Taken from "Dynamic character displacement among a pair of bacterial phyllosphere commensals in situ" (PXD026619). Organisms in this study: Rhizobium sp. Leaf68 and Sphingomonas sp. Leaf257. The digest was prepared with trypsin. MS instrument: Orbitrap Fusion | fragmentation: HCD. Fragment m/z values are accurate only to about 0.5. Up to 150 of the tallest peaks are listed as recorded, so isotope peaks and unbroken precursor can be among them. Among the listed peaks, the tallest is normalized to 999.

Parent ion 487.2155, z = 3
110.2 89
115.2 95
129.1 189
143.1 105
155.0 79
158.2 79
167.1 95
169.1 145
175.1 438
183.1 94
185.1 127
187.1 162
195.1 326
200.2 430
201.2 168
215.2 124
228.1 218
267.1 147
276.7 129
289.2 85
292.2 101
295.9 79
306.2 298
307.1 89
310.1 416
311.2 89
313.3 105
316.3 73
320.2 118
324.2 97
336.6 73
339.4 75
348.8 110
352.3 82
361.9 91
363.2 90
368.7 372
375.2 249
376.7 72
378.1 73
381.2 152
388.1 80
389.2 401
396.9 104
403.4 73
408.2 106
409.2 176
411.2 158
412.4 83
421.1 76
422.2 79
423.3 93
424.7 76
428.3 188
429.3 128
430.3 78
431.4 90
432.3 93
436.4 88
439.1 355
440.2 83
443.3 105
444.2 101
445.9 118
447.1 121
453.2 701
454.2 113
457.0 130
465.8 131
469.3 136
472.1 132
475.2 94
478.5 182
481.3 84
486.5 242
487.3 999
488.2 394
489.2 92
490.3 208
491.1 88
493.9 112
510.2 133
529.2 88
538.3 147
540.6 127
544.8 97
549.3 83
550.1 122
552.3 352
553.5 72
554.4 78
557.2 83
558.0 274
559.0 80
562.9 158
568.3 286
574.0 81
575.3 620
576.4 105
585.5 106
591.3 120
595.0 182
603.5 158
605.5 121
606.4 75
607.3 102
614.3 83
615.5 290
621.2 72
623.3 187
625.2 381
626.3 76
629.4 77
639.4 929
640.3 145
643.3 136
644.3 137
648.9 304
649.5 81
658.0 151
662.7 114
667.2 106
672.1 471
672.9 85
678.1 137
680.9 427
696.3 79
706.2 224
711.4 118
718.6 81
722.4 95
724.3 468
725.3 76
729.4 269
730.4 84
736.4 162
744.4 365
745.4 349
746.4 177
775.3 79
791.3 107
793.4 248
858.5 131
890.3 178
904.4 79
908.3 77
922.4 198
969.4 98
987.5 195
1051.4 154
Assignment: VDGHEEGPSVM[+15.9949]MR
Certainty: 75%
Runners-up: VDGHEEGPSVMM[+15.9949]R (20%)
Neutral mass: 1458.625 Da
Interpreted peaks (first sequence): immonium H 110.2 | y1-17 158.2 | y1 175.1 | a2 187.1 | b2 215.2 | y2 306.2 | y6^2 368.7 | b4 409.2 | b8^2 411.2 | y3 453.2 | y3 M+1 454.2 | b5 538.3 | y4 552.3 | y4 M+1 553.5 | y10^2 595.0 | y5-18 621.2 | y5 639.4 | y5 M+1 640.3 | b12^2 643.3 | y12^2 680.9 | b7 724.3 | b7 M+1 725.3 | y6 736.4 | y7 793.4 | b9 908.3 | y8 922.4 | y9 1051.4